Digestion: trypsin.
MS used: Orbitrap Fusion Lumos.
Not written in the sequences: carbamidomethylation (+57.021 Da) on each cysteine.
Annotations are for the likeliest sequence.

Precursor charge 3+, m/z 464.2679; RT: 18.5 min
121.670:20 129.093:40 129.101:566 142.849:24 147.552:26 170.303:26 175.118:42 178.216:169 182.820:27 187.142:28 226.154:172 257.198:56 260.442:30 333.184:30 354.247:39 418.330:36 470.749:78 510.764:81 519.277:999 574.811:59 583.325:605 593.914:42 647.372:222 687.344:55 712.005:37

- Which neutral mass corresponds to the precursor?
  1389.782 Da [(m/z − 1.00728) × 3].

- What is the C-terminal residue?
  Arginine [R].

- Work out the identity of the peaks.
  y1 at 175.12, y3 at 333.18, y6 at 687.34, y8 2+ at 470.75, y9 2+ at 519.28, y10 2+ at 583.33, y11 2+ at 647.37, b2 at 226.15, b3 at 354.25, y9-NH3 2+ at 510.76, y10-NH3 2+ at 574.81, KK internal at 257.20

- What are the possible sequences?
  * PKKPPRPQEGTR 0.99

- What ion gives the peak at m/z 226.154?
  Assignment for m/z 226.154: b2, i.e. the first 2 residues (PK), charge 1+.

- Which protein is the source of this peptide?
  Testis-expressed protein 2 (TEX2, Q8IWB9), residues 668 to 679.

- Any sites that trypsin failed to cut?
  The number of missed sites is 1: after K2.